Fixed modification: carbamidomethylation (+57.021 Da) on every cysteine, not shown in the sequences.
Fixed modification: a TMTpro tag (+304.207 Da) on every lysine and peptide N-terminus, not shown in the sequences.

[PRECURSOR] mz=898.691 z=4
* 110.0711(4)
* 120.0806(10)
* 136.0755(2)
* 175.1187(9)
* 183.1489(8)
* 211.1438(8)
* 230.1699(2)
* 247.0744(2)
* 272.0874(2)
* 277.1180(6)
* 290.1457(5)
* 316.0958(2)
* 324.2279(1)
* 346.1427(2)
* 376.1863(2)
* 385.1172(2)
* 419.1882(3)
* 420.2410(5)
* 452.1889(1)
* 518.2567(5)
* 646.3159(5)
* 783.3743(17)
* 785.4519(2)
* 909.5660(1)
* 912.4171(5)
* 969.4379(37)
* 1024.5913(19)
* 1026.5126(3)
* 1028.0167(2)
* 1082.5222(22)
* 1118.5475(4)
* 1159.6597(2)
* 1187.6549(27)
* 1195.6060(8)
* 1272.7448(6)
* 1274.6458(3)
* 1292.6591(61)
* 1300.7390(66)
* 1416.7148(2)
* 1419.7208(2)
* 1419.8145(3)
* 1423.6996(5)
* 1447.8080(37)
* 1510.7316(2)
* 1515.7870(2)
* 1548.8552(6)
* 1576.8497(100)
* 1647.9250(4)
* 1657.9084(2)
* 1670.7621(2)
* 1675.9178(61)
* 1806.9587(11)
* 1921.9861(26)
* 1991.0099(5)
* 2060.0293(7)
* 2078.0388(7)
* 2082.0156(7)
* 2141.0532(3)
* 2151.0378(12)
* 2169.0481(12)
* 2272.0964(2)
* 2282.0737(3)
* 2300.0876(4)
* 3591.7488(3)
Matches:
1. DGKDYIFEVMDCSMPLIGEHQVEDR (99%)
Chemical formula: C143[13C]14H245N35[15N]4O50S3
Monoisotopic mass: 3590.7341 Da
From protein: Synapsin-2 (Syn2, Q63537)
Location: 380-404
Stretches of unproven order: G2-K3
Fragment ions: 110.0711: immonium H, 120.0806: immonium F, 136.0755: immonium Y, 175.1187: y(1), 183.1489: PL-CO internal, 211.1438: PL internal, 247.0744: MD internal, 277.1180: FE internal, 290.1457: y(2), 324.2279: PLI internal, 346.1427: VMD internal, 376.1863: FEV internal, 419.1882: y(3), 420.2410: b(1), 452.1889: GEHQ internal, 518.2567: y(4), 646.3159: y(5), 783.3743: y(6), 909.5660: b(3), 912.4171: y(7), 969.4379: y(8), 1024.5913: b(4), 1082.5222: y(9), 1159.6597: a(5), 1187.6549: b(5), 1195.6060: y(10), 1272.7448: a(6), 1274.6458: y(11)-H2O, 1292.6591: y(11), 1300.7390: b(6), 1419.8145: a(7), 1423.6996: y(12), 1447.8080: b(7), 1510.7316: y(13), 1548.8552: a(8), 1576.8497: b(8), 1647.9250: a(9), 1657.9084: b(9)-H2O, 1670.7621: y(14), 1675.9178: b(9), 1806.9587: b(10), 1921.9861: b(11), 2082.0156: b(12), 2141.0532: a(13), 2151.0378: b(13)-H2O, 2169.0481: b(13), 2272.0964: a(14), 2282.0737: b(14)-H2O, 2300.0876: b(14), 3591.7488: precursor

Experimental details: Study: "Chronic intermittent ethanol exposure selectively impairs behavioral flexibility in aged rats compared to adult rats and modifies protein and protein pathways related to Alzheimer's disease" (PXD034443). Species sampled: Rattus norvegicus. Sample conditions: material: hippocampus; time: aged (70 weeks old at start); tmt mix: ethanol gavage and water gavage rats; fraction: 21. The protein sample was treated with trypsin for digestion. The mass spectrometer was Q Exactive HF.